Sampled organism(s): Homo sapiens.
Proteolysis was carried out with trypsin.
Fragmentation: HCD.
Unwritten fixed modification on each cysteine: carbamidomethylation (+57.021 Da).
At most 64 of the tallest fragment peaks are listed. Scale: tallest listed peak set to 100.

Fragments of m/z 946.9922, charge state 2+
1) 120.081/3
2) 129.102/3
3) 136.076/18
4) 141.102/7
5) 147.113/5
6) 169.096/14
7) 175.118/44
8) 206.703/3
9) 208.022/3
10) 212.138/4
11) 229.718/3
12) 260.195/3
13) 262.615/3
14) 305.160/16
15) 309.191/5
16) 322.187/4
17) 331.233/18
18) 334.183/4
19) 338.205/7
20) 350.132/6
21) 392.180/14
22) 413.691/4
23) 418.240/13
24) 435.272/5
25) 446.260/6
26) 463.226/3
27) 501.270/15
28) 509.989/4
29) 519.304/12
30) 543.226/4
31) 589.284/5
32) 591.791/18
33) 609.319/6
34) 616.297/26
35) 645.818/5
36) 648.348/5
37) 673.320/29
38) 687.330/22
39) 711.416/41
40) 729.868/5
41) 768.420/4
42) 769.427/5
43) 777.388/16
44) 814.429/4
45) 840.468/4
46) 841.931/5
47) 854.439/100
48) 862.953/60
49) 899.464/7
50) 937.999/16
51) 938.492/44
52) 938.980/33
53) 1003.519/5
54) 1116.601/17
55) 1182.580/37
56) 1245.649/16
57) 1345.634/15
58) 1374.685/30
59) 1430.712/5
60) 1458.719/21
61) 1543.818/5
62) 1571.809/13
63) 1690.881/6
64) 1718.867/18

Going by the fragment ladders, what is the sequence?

The precursor ion (m/z 946.9922, charge 2+) has a neutral mass of 1891.970 Da.

y ladder, starting at 19.018 for water plus a proton, read from the C-terminus:
y1 175.118: +156.100 = R
y2 322.187: +147.069 = F
y3 435.272: +113.085 = L/I
y5 711.416: +276.144 = a gap (could be L/I + Y, in either order)
y6 840.468: +129.052 = E
y7 1003.519: +163.051 = Y
y8 1116.601: +113.082 = L/I
y9 1245.649: +129.048 = E
y10 1374.685: +129.036 = E
The gap from the last y ion to the whole peptide (MH+) is 518.29, which corresponds to a stretch that the mass alone does not identify

b ladder as read from the N-terminus, with a proton (1.007) as the base:
b2 169.096: +168.089 = a gap (could be A + P, in either order)
b 519.304: +350.208 = a stretch that the mass alone does not identify
b 648.348: +129.044 = E
b 777.388: +129.040 = E
b 1182.580: +405.192 = a stretch that the mass alone does not identify
b 1345.634: +163.054 = Y
b 1458.719: +113.085 = L/I
b 1571.809: +113.090 = L/I
b 1718.867: +147.058 = F
Interval from the last b ion to the full peptide (MH+ less H2O): 156.10 = R

Putting the steps together: [gap 168.089][gap 350.208]EELYEYLLFR. This is not a full sequence. Mass does not tell L from I, so L stands for either.

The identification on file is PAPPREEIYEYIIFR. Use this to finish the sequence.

168.089: PA, 168.090 by calculation
350.208: PPR, 350.207 by calculation
Peptide mass: 1891.983 Da (calculated).

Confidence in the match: near certain
Matched peaks:
mz,ion
120.081,F immonium
136.076,Y immonium
141.102,a2
169.096,b2
175.118,y1
305.160,y2-NH3
322.187,y2
418.240,y3-NH3
435.272,y3
519.304,b5
591.791,b10++
648.348,b6
673.320,b11++
711.416,y5
729.868,b12++
777.388,b7
814.429,y12++
840.468,y6
854.439,y13-NH3++
862.953,y13++
937.999,p-H2O++
938.492,p-NH3++
1003.519,y7
1116.601,y8
1182.580,b10
1245.649,y9
1345.634,b11
1374.685,y10
1458.719,b12
1543.818,a13
1571.809,b13
1690.881,a14
1718.867,b14